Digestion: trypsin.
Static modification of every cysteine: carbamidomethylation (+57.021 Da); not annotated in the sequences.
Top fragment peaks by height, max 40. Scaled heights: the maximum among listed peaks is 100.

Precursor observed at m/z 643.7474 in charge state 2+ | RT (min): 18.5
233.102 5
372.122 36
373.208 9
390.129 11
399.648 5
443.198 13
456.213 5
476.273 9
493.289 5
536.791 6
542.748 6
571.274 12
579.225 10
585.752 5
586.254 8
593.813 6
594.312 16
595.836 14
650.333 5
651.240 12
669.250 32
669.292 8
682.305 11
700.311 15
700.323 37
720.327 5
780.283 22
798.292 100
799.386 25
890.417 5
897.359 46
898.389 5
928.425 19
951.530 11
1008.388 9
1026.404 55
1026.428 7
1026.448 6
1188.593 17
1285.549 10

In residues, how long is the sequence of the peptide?
10 amino acid residues.

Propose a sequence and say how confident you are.
#1 EMEVEES[+79.9663]PEK | 0.99

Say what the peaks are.
b3-H2O (372.122), y3 (373.208), b3 (390.129), y6(2+) (399.648), y5-H3PO4 (571.274), y9(2+) (579.225), y5-H2O (651.240), y5 (669.250), y6-H3PO4 (700.311), y6-H2O (780.283), y6 (798.292), y7-H3PO4 (799.386), y7 (897.359), y8-H3PO4 (928.425), y8-H2O (1008.388), y8 (1026.404)

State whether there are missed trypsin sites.
The peptide contains none.

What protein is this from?
Formin-binding protein 4 (FNBP4, Q8N3X1), residues 502 to 511.